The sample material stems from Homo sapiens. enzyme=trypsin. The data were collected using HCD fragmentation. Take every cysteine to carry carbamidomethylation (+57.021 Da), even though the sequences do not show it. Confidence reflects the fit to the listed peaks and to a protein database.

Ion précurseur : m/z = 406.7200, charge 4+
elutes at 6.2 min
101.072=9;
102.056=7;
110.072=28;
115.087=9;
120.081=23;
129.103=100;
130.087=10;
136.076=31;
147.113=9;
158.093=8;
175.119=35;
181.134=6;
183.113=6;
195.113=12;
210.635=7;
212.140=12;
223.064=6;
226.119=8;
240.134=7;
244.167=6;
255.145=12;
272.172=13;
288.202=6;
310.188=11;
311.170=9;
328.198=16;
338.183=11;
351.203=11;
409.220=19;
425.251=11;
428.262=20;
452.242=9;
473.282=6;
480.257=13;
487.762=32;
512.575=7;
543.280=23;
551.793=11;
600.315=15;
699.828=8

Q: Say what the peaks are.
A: 101.07 is Q immonium, 120.08 is F immonium, 158.09 is y1-NH3, 175.12 is y1, 183.11 is b2-NH3, 195.11 is internal PP, 226.12 is internal QP, 255.15 is y2-NH3, 272.17 is y2, 310.19 is b3-H2O, 311.17 is b3-NH3, 328.20 is b3, 425.25 is b4, 428.26 is y4, 452.24 is y8++, 487.76 is y9++, 551.79 is y10++, 600.32 is y6

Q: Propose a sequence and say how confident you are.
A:
- KAQPPQAFRGDGVPR (confidence 0.90)

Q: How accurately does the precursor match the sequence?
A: theoretical_mz=406.7233; error=-8.1 ppm.

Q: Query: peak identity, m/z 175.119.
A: The peak at m/z 175.119 is the ion y1, which here means the last residue (R), charge 1+.

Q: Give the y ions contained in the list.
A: y1, y2, y4, y6, y8, y9 and y10.